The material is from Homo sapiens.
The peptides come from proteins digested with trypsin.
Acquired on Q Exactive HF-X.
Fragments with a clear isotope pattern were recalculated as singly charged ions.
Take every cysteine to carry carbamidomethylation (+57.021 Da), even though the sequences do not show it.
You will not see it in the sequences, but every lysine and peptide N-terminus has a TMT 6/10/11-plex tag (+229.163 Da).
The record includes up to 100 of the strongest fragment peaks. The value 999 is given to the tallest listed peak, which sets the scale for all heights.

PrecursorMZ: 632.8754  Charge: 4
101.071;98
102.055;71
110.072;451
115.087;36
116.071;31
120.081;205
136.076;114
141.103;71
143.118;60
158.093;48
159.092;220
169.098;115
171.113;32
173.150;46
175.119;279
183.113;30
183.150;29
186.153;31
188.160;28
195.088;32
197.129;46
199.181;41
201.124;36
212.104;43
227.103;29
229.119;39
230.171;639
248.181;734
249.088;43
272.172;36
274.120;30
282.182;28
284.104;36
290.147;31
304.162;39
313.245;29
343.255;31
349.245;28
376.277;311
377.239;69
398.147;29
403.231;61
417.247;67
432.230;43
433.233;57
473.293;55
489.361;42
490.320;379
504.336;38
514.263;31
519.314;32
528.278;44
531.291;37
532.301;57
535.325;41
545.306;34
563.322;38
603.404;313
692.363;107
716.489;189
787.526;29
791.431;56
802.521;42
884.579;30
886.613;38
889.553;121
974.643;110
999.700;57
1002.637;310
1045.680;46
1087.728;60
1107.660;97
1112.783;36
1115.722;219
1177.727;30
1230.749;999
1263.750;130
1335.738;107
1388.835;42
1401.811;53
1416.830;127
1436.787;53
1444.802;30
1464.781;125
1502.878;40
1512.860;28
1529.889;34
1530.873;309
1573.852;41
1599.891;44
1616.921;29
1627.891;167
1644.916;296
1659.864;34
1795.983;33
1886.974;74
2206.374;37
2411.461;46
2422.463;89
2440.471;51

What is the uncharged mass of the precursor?
That works out to 2527.472 Da: (m/z − 1.00728) × 4.

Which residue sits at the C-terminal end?
Lysine, i.e. K.

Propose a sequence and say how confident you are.
#1 SKQSLIDWNNPAIINK | 99%

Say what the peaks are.
Imm-Q at 101.071, internal-PA-CO at 141.103, Imm-W at 159.092, internal-PA at 169.098, internal-SL-H2O at 183.113, internal-SL at 201.124, internal-NP at 212.104, internal-ID at 229.119, whole tag at 230.171, internal-PAI at 282.182, y1+ at 376.277, y2-NH3+ at 473.293, y2+ at 490.320, y3+ at 603.404, y4+ at 716.489, y5+ at 787.526, b3+ at 802.521, y6+ at 884.579, b4+ at 889.553, a5+ at 974.643, b5+ at 1002.637, a6+ at 1087.728, b6+ at 1115.722, b7+ at 1230.749, a8+ at 1388.835, b8+ at 1416.830, a9+ at 1502.878, b9-H2O+ at 1512.860, b9+ at 1530.873, a10+ at 1616.921, b10-NH3+ at 1627.891, b10+ at 1644.916, b12-NH3+ at 1795.983